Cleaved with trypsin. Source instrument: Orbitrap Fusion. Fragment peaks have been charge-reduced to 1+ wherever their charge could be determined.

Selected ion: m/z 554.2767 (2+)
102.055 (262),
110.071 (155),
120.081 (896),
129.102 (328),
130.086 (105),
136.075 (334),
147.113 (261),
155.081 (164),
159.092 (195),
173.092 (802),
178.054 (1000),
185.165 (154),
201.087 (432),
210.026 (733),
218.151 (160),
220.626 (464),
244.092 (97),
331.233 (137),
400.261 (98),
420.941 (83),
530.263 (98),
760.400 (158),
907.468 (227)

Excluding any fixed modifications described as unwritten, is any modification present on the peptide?
None.

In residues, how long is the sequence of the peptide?
9 residues.

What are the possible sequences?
{"AEFDQWLAK": 0.99}

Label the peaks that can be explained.
y1 147.113; y2 218.151; y3 331.233; y6 760.400; y7 907.468; b2 201.087; y1-18 129.102; y1-17 130.086; a2 173.092; int. DQ 244.092; Imm-E 102.055; Imm-F 120.081; Imm-W 159.092

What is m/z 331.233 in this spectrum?
You are looking at y3 at m/z 331.233, which corresponds to the last 3 residues (LAK), charge 1+.